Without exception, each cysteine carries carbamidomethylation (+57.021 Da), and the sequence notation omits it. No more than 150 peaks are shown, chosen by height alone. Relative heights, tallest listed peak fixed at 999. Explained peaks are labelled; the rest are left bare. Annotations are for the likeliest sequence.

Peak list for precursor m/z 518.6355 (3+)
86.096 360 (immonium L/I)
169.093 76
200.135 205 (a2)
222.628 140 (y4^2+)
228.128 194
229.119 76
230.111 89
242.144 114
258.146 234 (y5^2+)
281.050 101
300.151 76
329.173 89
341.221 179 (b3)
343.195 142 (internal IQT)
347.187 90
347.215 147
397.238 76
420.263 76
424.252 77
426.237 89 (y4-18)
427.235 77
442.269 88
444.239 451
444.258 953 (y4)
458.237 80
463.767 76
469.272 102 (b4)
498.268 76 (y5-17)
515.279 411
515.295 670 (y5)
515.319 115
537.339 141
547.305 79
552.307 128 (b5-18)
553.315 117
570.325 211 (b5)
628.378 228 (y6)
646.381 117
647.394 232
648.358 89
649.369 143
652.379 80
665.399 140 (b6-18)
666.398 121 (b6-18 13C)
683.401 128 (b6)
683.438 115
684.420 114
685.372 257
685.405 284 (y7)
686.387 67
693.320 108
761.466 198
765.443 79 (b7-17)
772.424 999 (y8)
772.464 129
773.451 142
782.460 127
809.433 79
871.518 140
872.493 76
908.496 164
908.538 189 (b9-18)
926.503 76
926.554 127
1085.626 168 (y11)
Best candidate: NLIQTLVSGIAPATR, firm
Modifications: none | Mass error: -5.8 ppm | Share of listed intensity explained: 51% | Organism: Homo sapiens | Observed mass: 1552.885 Da | Order taken from the database: N1-I3, P12-R15

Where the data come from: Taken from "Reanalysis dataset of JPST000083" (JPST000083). The specimen is from Homo sapiens. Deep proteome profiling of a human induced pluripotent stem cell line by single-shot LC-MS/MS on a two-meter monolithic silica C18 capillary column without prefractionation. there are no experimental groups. The sample: strain: 414C2 induced pluripotent stem cell line; material: cells. Digestion of the proteins employed trypsin. Mass spectrometer: TripleTOF 5600.